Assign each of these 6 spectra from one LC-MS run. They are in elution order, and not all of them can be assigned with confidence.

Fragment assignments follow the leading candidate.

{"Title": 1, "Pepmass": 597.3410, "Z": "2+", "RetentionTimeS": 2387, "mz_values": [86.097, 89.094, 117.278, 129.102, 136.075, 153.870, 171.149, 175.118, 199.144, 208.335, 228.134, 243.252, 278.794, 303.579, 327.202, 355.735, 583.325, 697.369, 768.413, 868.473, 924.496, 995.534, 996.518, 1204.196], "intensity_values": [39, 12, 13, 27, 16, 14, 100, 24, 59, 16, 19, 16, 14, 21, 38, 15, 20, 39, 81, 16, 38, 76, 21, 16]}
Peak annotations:
imm L/I: 86.097
a2: 171.149
y1: 175.118
b2: 199.144
internal VAG: 228.134
b4: 327.202
y5: 583.325
y6: 697.369
y7: 768.413
y9: 924.496
y10: 995.534
Sequences that fit:
- VVAGVANALAH(ox)R, 70%

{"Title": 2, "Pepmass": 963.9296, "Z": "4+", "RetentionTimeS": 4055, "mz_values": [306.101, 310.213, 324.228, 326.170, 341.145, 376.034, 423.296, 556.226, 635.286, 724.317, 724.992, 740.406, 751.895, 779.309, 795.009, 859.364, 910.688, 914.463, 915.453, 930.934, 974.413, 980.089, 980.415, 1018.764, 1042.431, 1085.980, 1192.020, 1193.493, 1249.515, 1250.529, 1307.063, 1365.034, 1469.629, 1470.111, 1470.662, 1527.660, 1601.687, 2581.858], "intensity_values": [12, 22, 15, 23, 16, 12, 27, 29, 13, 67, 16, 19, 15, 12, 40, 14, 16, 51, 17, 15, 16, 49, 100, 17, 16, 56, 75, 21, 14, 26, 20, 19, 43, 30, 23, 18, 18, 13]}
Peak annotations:
internal PIV: 310.213
b3: 324.228
internal DPL: 326.170
b4: 423.296
internal PLDDD: 556.226
y5: 635.286
y19+++: 724.317
y21+++: 795.009
y7: 859.364
b9: 914.463
y26+++: 980.089
y26+++ isotope: 980.415
y19++: 1085.980
y21++: 1192.020
y22++: 1249.515
y23++: 1307.063
y26++: 1469.629
Sequences that fit:
- IPIVSSMADPLDDDPDPDEGRLEGSEQNSHMAEER with an M+1 precursor, 90%

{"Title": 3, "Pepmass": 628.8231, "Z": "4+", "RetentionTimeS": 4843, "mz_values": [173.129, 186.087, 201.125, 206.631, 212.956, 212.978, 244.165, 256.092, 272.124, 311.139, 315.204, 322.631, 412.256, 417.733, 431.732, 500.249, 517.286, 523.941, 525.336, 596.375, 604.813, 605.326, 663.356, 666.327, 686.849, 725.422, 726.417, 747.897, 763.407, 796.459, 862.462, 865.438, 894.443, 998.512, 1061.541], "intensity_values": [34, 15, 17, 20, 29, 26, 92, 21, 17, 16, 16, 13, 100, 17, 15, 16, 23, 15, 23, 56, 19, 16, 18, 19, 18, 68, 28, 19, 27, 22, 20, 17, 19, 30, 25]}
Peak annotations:
y4++: 206.631
y2: 244.165
internal AEA: 272.124
internal FY: 311.139
y3: 315.204
y4: 412.256
y5: 525.336
y6: 596.375
b12++: 604.813
y7: 725.422
y8: 796.459
b9: 865.438
y10: 998.512
b11: 1061.541
Sequences that fit:
- AGAPLGFHNPVFYAADSAEALPAPK with an M+1 precursor, 90%

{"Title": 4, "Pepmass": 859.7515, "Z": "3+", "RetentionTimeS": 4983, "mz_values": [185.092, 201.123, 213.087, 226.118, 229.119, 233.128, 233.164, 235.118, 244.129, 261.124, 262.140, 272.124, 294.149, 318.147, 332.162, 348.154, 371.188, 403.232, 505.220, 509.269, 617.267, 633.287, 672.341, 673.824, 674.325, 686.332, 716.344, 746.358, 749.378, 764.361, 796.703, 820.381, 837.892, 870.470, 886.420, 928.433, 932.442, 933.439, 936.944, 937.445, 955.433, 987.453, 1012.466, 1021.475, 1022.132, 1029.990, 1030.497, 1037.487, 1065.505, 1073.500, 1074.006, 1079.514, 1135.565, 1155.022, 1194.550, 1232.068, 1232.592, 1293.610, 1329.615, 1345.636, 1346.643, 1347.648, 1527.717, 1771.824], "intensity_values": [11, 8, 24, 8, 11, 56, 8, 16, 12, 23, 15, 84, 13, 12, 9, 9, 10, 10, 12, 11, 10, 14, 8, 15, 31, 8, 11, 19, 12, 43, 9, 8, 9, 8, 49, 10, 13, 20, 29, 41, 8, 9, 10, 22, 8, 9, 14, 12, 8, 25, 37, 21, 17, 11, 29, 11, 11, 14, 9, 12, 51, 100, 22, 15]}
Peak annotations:
y2-H2O: 244.129
y2: 262.140
internal PYS: 348.154
y4: 505.220
y5: 633.287
b6-H2O: 686.332
y6: 746.358
y12++: 764.361
y13++: 837.892
y14++: 886.420
y15-NH3++: 928.433
y7: 932.442
y7 isotope: 933.439
y15++: 936.944
y15++ isotope: 937.445
y16-NH3++: 1021.475
y16++: 1029.990
y16++ isotope: 1030.497
y17++: 1073.500
y17++ isotope: 1074.006
y8: 1079.514
y18++: 1155.022
y9: 1194.550
y20++: 1232.068
y10: 1293.610
y12: 1527.717
y14: 1771.824
Sequences that fit:
- IGPYSWTPFPHVDFWLQQDDK with an M+1 precursor, 99%

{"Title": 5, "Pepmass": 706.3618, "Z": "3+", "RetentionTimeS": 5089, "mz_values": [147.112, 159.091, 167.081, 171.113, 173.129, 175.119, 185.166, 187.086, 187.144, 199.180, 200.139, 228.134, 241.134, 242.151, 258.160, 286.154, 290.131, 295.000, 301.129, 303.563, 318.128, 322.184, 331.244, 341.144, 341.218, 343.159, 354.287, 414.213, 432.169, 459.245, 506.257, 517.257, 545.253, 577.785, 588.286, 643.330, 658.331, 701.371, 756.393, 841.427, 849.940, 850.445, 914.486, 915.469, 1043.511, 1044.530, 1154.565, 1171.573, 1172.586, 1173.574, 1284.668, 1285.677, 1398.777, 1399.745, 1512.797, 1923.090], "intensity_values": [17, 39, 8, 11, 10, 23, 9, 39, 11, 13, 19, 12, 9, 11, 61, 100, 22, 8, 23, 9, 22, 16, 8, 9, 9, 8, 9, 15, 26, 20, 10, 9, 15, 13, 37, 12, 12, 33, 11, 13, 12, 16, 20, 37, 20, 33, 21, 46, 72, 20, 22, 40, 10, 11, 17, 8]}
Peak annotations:
imm W: 159.091
y1: 175.119
internal NL-CO: 200.139
internal NL: 228.134
internal IQ: 242.151
a2: 258.160
b2: 286.154
internal WM-CO: 290.131
internal WN: 301.129
internal WM: 318.128
y2: 322.184
internal NLI: 341.218
internal ENV: 343.159
internal WNL: 414.213
internal MWN: 432.169
y3: 459.245
internal MWNL: 545.253
y9-NH3++: 577.785
y4: 588.286
y5: 701.371
y12++: 756.393
y7: 914.486
y8: 1043.511
y9-NH3: 1154.565
y9: 1171.573
y9 isotope: 1172.586
y10: 1284.668
y10 isotope: 1285.677
Sequences that fit:
- VWMWNLIQENVIEHFR with an M+3 precursor, 95%

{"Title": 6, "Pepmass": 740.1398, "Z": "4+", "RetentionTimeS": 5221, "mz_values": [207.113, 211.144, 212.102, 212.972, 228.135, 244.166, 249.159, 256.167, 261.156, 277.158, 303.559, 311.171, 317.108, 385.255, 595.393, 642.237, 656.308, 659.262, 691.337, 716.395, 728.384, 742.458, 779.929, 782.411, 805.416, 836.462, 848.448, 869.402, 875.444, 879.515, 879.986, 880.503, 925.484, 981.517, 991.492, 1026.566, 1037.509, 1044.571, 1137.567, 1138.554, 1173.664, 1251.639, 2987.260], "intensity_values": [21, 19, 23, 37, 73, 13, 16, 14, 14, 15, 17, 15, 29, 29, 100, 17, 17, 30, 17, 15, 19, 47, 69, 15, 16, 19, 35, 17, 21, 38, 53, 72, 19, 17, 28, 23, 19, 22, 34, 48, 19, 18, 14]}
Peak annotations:
b3: 317.108
y5: 595.393
b6-NH3: 642.237
b6: 659.262
y6: 742.458
y13++: 779.929
y14++: 836.462
b8: 869.402
y7: 879.515
y15++: 879.986
y9: 1173.664
Sequences that fit:
- SDNLDNPIQTVSLGQSLFFHFPPLLR with an M+2 precursor, 80%
- SDNLDNPIQ(deam)TVSLGQSLFFHFPPLLR with an M+1 precursor, 10%
A deamidated peptide is hard to tell from a heavier isotope of the unmodified one.

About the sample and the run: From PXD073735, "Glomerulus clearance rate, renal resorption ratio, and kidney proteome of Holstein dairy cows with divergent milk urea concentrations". The sample is from Bos taurus. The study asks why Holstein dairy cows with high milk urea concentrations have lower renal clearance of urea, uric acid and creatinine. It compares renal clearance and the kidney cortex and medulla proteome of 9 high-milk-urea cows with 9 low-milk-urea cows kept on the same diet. The sample: strain: German Holstein; material: kidney cortex and medulla; medium: total mixed ration, 15% crude protein. The protein sample was treated with trypsin for digestion. These spectra were measured on Q Exactive HF.